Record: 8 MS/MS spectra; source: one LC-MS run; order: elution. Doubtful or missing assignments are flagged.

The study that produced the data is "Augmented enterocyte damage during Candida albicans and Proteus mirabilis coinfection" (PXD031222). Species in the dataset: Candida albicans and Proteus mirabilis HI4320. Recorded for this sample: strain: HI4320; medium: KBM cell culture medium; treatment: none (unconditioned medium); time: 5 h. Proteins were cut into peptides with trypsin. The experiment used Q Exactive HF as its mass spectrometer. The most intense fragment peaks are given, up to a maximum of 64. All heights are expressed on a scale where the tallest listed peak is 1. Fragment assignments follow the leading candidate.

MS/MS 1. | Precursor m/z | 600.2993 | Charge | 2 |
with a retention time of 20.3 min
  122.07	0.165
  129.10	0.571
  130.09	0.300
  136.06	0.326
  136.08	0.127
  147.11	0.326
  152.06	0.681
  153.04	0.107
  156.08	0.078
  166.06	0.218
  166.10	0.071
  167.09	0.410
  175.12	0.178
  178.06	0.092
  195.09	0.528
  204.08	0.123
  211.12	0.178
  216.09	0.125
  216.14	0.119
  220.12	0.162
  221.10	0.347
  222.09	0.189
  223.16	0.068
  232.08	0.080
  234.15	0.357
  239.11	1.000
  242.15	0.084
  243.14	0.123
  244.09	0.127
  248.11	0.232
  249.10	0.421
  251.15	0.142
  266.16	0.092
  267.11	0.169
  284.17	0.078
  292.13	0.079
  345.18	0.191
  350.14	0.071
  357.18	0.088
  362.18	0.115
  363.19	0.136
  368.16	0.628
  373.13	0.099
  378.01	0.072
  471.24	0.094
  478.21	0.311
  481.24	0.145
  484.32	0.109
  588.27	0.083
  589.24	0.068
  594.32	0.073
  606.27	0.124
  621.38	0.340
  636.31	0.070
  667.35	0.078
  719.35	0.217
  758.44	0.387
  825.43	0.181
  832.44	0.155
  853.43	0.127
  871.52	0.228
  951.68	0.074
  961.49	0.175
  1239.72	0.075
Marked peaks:
| m/z | ion |
|---|---|
| 147.11 | y1 |
| 234.15 | y2 |
| 363.19 | y3 |
| 478.21 | y4 |
| 606.27 | y5 |
| 719.35 | y6 |
| 832.44 | y7 |
| 961.49 | y8 |
| 239.11 | b2 |
| 368.16 | b3 |
| 481.24 | b4 |
| 594.32 | b5 |
| 129.10 | y1-H2O |
| 130.09 | y1-NH3 |
| 216.14 | y2-H2O |
| 345.18 | y3-H2O |
| 588.27 | y5-H2O |
| 589.24 | y5-NH3 |
| 221.10 | b2-H2O |
| 350.14 | b3-H2O |
| 211.12 | a2 |
| 373.13 | int. QDE |
Call: THELLQDESK
Est. probability: 99%
Formula: C50H82N14O20

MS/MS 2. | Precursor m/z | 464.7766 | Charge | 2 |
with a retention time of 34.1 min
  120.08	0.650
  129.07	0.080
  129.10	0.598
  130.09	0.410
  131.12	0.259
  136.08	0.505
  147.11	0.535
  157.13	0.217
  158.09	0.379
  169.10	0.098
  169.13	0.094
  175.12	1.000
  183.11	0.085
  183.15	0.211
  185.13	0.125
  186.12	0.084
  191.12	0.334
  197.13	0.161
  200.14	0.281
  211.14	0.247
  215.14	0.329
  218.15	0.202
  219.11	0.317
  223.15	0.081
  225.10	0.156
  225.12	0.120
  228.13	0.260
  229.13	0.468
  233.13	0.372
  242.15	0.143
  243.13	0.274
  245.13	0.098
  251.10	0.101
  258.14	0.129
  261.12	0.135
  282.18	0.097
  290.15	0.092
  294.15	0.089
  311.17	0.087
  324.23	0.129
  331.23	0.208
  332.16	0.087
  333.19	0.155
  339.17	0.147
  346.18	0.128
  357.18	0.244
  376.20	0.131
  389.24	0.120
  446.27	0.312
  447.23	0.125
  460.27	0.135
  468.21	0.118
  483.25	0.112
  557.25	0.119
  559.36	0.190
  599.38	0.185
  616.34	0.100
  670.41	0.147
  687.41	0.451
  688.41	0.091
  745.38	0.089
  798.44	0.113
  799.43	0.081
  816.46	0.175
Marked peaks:
| m/z | ion |
|---|---|
| 147.11 | y1 |
| 218.15 | y2 |
| 331.23 | y3 |
| 460.27 | y4 |
| 242.15 | b2 |
| 129.10 | y1-H2O |
| 130.09 | y1-NH3 |
| 200.14 | y2-H2O |
| 798.44 | y7-NH3 |
| 225.12 | b2-NH3 |
| 339.17 | b3-NH3 |
Call: IQNIELAK
Est. probability: 98%
Formula: C41H73N11O13

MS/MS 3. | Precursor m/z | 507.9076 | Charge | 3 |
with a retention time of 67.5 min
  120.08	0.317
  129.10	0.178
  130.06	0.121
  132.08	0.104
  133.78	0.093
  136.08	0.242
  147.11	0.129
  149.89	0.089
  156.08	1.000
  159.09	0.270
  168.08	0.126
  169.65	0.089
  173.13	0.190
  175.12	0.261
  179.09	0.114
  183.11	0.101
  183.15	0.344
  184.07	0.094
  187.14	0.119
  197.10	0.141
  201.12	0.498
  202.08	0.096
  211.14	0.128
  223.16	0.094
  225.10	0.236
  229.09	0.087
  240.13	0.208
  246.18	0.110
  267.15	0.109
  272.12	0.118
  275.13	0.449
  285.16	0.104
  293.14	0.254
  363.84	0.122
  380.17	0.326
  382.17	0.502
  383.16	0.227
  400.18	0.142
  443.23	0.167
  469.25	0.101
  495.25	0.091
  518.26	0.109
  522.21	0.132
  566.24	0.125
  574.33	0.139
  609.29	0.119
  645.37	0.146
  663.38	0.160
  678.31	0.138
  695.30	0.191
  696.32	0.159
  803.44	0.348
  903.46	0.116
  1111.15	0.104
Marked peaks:
| m/z | ion |
|---|---|
| 156.08 | y1 |
| 293.14 | y2 |
| 380.17 | y3 |
| 566.24 | y4 |
| 695.30 | y5 |
| 285.16 | b3 |
| 400.18 | b4 |
| 275.13 | y2-H2O |
| 168.08 | b2-H2O |
| 267.15 | b3-H2O |
| 382.17 | b4-H2O |
| 383.16 | b4-NH3 |
| 495.25 | b5-H2O |
| 609.29 | b6-H2O |
| 272.12 | int. GVD |
| 159.09 | imm(W) |
Call: QGVDINSIEWSHH
Est. probability: 99%
Formula: C66H96N20O22

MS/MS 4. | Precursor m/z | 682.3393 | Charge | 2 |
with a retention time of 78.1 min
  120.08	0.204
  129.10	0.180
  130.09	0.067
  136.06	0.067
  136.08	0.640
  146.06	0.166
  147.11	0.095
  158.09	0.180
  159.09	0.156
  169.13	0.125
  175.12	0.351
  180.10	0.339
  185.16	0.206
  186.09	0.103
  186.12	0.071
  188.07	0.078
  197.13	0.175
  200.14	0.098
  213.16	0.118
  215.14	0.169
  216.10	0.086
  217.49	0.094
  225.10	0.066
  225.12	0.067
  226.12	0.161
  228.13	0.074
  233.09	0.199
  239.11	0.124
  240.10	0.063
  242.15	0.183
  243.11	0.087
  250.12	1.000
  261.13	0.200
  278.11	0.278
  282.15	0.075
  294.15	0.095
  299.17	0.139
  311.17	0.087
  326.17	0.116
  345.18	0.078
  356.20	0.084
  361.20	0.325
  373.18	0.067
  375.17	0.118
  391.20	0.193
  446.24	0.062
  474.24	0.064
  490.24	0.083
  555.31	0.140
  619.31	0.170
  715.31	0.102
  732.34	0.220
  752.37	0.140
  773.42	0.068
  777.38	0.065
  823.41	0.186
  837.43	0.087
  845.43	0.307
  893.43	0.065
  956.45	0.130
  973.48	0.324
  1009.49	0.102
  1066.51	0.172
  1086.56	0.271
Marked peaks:
| m/z | ion |
|---|---|
| 175.12 | y1 |
| 361.20 | y2 |
| 490.24 | y3 |
| 732.34 | y5 |
| 845.43 | y6 |
| 973.48 | y7 |
| 1086.56 | y8 |
| 278.11 | b2 |
| 391.20 | b3 |
| 158.09 | y1-NH3 |
| 956.45 | y7-NH3 |
| 373.18 | b3-H2O |
| 250.12 | a2 |
| 200.14 | int. IN-CO |
| 228.13 | int. IN |
| 242.15 | int. LQ |
| 243.11 | int. NQ |
| 356.20 | int. QIN |
| 136.08 | imm(Y) |
| 159.09 | imm(W) |
Call: NYLQINQEWR
Est. probability: 99%
Formula: C61H90N18O18

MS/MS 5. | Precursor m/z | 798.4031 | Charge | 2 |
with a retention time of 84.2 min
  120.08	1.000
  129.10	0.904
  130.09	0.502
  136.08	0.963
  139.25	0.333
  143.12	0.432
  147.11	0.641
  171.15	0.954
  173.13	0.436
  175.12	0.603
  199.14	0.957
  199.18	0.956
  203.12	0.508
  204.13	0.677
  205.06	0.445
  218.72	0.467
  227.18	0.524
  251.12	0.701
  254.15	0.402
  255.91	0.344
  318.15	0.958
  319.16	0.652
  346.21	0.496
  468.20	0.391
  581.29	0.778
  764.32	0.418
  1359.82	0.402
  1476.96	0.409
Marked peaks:
| m/z | ion |
|---|---|
| 147.11 | y1 |
| 204.13 | y2 |
| 319.16 | y3 |
| 581.29 | y5 |
| 227.18 | b2 |
| 129.10 | y1-H2O |
| 130.09 | y1-NH3 |
| 199.18 | a2 |
| 346.21 | a3 |
| 318.15 | int. IM[Oxidation]G |
| 136.08 | imm(Y) |
Call: LIM[Oxidation]GIADGEVYVDGK
Est. probability: 90%
Formula: C70H114N16O24S

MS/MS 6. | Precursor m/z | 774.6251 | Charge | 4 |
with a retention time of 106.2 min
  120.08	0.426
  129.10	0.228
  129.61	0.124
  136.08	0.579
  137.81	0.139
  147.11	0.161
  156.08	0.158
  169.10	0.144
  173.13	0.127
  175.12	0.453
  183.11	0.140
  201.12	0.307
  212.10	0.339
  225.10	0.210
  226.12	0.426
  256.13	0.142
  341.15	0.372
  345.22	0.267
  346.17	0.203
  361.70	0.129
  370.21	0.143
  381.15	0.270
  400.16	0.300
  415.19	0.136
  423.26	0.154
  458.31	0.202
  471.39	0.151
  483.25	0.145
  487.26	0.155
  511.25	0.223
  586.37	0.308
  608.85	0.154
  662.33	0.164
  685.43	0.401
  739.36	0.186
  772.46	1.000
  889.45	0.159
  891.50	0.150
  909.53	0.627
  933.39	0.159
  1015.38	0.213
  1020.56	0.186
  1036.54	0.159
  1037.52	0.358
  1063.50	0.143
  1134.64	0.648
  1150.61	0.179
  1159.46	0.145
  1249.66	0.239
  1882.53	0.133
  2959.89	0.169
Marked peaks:
| m/z | ion |
|---|---|
| 175.12 | y1 |
| 345.22 | y3 |
| 458.31 | y4 |
| 586.37 | y5 |
| 685.43 | y6 |
| 772.46 | y7 |
| 909.53 | y8 |
| 1134.64 | y10 |
| 1249.66 | y11 |
| 400.16 | b3 |
| 891.50 | y8-H2O |
| 1020.56 | y9-NH3 |
| 169.10 | int. AP |
| 212.10 | int. PN |
| 225.10 | int. HS |
| 226.12 | int. PQ |
| 341.15 | int. PNE |
| 511.25 | int. PNEGL |
| 120.08 | imm(F) |
| 136.08 | imm(Y) |
Call: FDHGTM[Oxidation]FYHAPNEGLIDPQHSVQIGIR
Est. probability: 90%
Formula: C138H203N39O41S

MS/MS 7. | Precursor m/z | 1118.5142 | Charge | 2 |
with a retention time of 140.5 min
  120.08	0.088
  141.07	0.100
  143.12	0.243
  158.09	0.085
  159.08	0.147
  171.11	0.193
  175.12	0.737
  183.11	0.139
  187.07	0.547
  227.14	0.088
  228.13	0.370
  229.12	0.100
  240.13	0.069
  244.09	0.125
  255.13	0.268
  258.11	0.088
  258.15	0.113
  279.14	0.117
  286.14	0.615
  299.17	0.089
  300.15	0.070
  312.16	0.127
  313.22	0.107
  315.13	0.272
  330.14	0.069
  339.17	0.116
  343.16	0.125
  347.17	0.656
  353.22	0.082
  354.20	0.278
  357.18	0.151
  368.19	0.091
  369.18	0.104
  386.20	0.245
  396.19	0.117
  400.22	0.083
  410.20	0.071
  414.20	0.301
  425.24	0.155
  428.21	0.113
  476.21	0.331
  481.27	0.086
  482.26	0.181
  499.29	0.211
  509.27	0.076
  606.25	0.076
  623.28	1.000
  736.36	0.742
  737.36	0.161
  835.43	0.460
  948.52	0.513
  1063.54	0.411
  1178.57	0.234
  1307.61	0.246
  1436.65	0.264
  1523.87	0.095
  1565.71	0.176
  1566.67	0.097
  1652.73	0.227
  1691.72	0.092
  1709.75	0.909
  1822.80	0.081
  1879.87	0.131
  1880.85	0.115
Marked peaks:
| m/z | ion |
|---|---|
| 175.12 | y1 |
| 347.17 | y3 |
| 476.21 | y4 |
| 623.28 | y5 |
| 736.36 | y6 |
| 835.43 | y7 |
| 948.52 | y8 |
| 1063.54 | y9 |
| 1178.57 | y10 |
| 1307.61 | y11 |
| 1436.65 | y12 |
| 1565.71 | y13 |
| 1652.73 | y14 |
| 1709.75 | y15 |
| 1879.87 | y17 |
| 187.07 | b2 |
| 286.14 | b3 |
| 357.18 | b4 |
| 414.20 | b5 |
| 158.09 | y1-NH3 |
| 330.14 | y3-NH3 |
| 606.25 | y5-NH3 |
| 1691.72 | y15-H2O |
| 339.17 | b4-H2O |
| 396.19 | b5-H2O |
| 509.27 | b6-H2O |
| 159.08 | a2 |
| 258.15 | a3 |
| 386.20 | a5 |
| 143.12 | int. VA-CO |
| 171.11 | int. VA |
| 228.13 | int. VAG |
| 229.12 | int. EV |
| 299.17 | int. AGIG |
| 300.15 | int. EVA |
| 120.08 | imm(F) |
Call: GEVAGIGSEEEDDIVIFEGDR
Est. probability: 99%
Formula: C94H146N24O39

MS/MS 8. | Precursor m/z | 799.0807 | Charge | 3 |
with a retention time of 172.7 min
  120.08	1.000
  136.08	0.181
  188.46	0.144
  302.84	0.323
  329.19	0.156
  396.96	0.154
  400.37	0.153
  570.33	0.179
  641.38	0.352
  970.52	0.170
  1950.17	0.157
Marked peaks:
| m/z | ion |
|---|---|
| 329.19 | y3 |
| 570.33 | y5 |
| 641.38 | y6 |
| 970.52 | y9 |
| 120.08 | imm(F) |
| 136.08 | imm(Y) |
Call: GGFELSPVLGSYAFDTLAQIGPR
Est. probability: 60%
Next best: another sequence or form (40%)